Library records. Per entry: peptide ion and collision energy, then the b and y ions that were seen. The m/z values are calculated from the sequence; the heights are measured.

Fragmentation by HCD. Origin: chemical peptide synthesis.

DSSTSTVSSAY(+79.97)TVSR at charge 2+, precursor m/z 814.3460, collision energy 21
175.119 : 50 y1
262.151 : 70 y2
391.146 : 50 b4
462.267 : 60 y4
478.178 : 20 b5
579.226 : 50 b6
619.277 : 20 y11(2+)
669.800 : 100 y12(2+)
678.294 : 190 b7
705.297 : 140 y5
713.317 : 90 y13(2+)
765.326 : 60 b8
776.334 : 120 y6
863.366 : 250 y7
950.398 : 999 y8
1049.466 : 250 y9
1150.514 : 170 y10
1166.425 : 20 b11
1237.546 : 140 y11
1338.594 : 20 y12
1453.573 : 20 b14

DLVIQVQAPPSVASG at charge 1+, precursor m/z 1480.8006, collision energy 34
229.118 : 110 b2
328.187 : 210 b3
441.271 : 60 b4
517.262 : 80 y6
569.329 : 40 b5
614.314 : 999 y7
668.398 : 40 b6
685.352 : 30 y8
867.493 : 30 b8

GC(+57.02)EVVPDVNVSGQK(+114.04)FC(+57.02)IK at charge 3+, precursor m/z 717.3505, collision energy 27
147.113 : 40 y1
218.059 : 400 b2
260.197 : 40 y2
347.102 : 420 b3
420.228 : 80 y3
446.170 : 330 b4
541.277 : 20 y8(2+)
545.239 : 110 b5
567.296 : 90 y4
590.811 : 10 y9(2+)
647.832 : 20 y10(2+)
697.366 : 60 y11(2+)
754.880 : 30 y12(2+)
803.406 : 999 y13(2+)
809.434 : 60 y5
852.941 : 350 y14(2+)
902.475 : 30 y15(2+)
966.996 : 30 y16(2+)
970.430 : 10 b9
994.514 : 120 y7
1081.546 : 320 y8
1180.614 : 70 y9
1294.657 : 90 y10
1393.726 : 10 y11
1508.753 : 10 y12
1605.805 : 50 y13

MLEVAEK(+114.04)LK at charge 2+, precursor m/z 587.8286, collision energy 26
147.113 : 70 y1
245.132 : 500 b2
260.197 : 40 y2
351.711 : 10 y5(2+)
374.174 : 430 b3
401.245 : 10 y6(2+)
465.766 : 60 y7(2+)
473.243 : 110 b4
502.335 : 100 y3
522.308 : 140 y8(2+)
544.280 : 40 b5
631.377 : 270 y4
673.323 : 20 b6
702.414 : 679 y5
801.483 : 589 y6
915.460 : 20 b7
930.525 : 999 y7
1028.544 : 40 b8
1043.609 : 140 y8

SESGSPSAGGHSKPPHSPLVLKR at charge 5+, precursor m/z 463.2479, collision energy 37
175.119 : 450 y1
217.082 : 549 b2
303.214 : 90 y2
363.255 : 210 y6(2+)
406.771 : 60 y7(2+)
416.298 : 260 y3
475.301 : 70 y8(2+)
515.366 : 300 y4
523.827 : 150 y9(2+)
560.993 : 40 y16(3+)
572.353 : 430 y10(2+)
590.004 : 110 y17(3+)
622.355 : 80 y18(3+)
628.450 : 210 y5
679.917 : 50 y12(2+)
725.503 : 999 y6
812.535 : 450 y7
840.986 : 40 y16(2+)
884.502 : 50 y17(2+)
949.594 : 130 y8
1046.647 : 110 y9
1143.700 : 290 y10

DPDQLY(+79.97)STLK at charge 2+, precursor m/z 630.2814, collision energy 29
147.113 : 210 y1
213.087 : 360 b2
260.197 : 90 y2
328.114 : 400 b3
361.245 : 50 y3
448.277 : 220 y4
456.173 : 360 b4
466.728 : 30 y7(2+)
524.242 : 50 y8(2+)
569.257 : 250 b5
572.768 : 739 y9(2+)
691.306 : 999 y5
804.390 : 889 y6
812.286 : 60 b6
899.318 : 10 b7
932.449 : 180 y7
1000.366 : 30 b8
1047.476 : 500 y8
1113.450 : 30 b9

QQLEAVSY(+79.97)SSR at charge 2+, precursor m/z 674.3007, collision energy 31
175.119 : 160 y1
257.124 : 220 b2
262.151 : 40 y2
349.183 : 90 y3
370.208 : 90 b3
489.700 : 10 y8(2+)
570.288 : 10 b5
592.213 : 150 y4
679.245 : 999 y5
778.313 : 649 y6
849.350 : 979 y7
978.393 : 450 y8
1091.477 : 709 y9

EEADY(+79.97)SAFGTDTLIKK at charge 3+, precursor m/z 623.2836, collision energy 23
147.113 : 51 y1
259.092 : 119 b2
275.208 : 34 y2
301.715 : 34 y5(2+)
409.753 : 17 y7(2+)
438.263 : 119 y8(2+)
511.798 : 136 y9(2+)
547.316 : 85 y10(2+)
590.832 : 339 y11(2+)
602.424 : 34 y5
712.347 : 390 y12(2+)
717.451 : 68 y6
769.861 : 999 y13(2+)
805.379 : 965 y14(2+)
846.255 : 17 b7
869.900 : 34 y15(2+)
1022.588 : 51 y9

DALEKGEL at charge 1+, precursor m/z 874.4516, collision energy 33
187.071 : 474 b2
300.155 : 876 b3
318.166 : 10 y3
429.198 : 381 b4
446.261 : 999 y4
557.293 : 206 b5
575.304 : 247 y5
614.314 : 288 b6
688.388 : 72 y6
743.357 : 299 b7
759.425 : 51 y7

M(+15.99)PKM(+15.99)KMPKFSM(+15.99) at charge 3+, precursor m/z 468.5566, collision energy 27
166.053 : 190 y1
245.095 : 20 b2
253.085 : 40 y2
313.154 : 130 y5(2+)
324.664 : 80 b5(2+)
378.675 : 40 y6(2+)
390.184 : 290 b6(2+)
400.154 : 60 y3
502.758 : 10 b8(2+)
516.240 : 30 y8(2+)
520.226 : 10 b4
528.249 : 40 y4
576.292 : 30 b9(2+)
619.808 : 60 b10(2+)
625.301 : 999 y5
628.814 : 100 y10(2+)
648.321 : 80 b5
756.342 : 50 y6
779.361 : 20 b6

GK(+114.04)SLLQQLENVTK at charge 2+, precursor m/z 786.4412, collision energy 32
147.113 : 250 y1
248.160 : 300 y2
300.167 : 360 b2
387.199 : 280 b3
461.272 : 300 y4
500.283 : 180 b4
590.314 : 300 y5
613.367 : 280 b5
703.398 : 280 y6
831.457 : 330 y7
959.516 : 699 y8
1072.600 : 769 y9
1185.684 : 400 y10
1272.716 : 999 y11
1324.722 : 140 b11

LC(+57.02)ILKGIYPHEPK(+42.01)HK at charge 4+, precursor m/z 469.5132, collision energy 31
147.113 : 200 y1
274.122 : 939 b2
276.169 : 30 y4(2+)
284.172 : 230 y2
387.206 : 350 b3
399.227 : 30 b10(3+)
409.219 : 350 y6(2+)
454.277 : 20 y3
457.746 : 719 y7(2+)
459.254 : 130 y11(3+)
496.949 : 90 y12(3+)
500.290 : 30 b4
534.644 : 180 y13(3+)
539.277 : 200 y8(2+)
551.330 : 899 y4
587.987 : 999 y14(3+)
624.330 : 729 y10(2+)
680.373 : 320 y5
685.407 : 140 b6
688.378 : 669 y11(2+)
744.920 : 390 y12(2+)
798.491 : 30 b7
817.432 : 280 y6
914.484 : 460 y7
961.554 : 50 b8
1077.548 : 80 y8
1247.653 : 60 y10

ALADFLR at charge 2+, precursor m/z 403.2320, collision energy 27
175.119 : 50 y1
185.128 : 250 b2
256.166 : 20 b3
288.203 : 20 y2
367.713 : 10 y6(2+)
435.271 : 190 y3
550.298 : 190 y4
621.336 : 999 y5
734.420 : 40 y6